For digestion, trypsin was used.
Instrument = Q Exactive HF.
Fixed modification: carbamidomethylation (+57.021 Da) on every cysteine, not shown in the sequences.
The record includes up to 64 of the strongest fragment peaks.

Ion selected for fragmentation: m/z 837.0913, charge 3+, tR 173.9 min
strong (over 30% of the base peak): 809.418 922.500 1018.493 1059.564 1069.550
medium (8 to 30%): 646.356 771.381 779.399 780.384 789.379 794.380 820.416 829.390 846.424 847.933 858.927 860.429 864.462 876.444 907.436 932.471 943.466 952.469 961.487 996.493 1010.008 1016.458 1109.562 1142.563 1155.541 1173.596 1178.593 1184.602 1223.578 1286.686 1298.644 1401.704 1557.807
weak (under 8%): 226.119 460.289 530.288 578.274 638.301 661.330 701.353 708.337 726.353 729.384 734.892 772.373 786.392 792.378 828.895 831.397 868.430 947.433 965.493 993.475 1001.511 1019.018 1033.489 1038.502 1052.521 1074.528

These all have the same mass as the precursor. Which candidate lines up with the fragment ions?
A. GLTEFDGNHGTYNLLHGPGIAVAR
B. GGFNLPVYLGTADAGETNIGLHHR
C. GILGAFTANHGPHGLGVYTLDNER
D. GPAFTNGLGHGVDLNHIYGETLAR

Option D. Totals of matched b and y ions: 0 for A, 0 for B, 1 for C and 21 for D.

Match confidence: very high, 99%
Assigned peaks: {"y7": 809.42, "y9": 1059.56, "y8": 922.50, "y16^2": 876.44, "y12": 1401.70, "y18^2": 961.49, "y15^2": 847.93, "y14": 1557.81, "y10": 1173.60, "y11": 1286.69, "y6": 646.36, "y21^2": 1142.56, "b10": 952.47, "b16^2": 794.38, "y19-17^2": 1010.01, "y14^2": 779.40, "b13": 1223.58, "b18^2": 932.47, "y7-17": 792.38, "y12^2": 701.35, "y9^2": 530.29, "b3": 226.12, "y4": 460.29}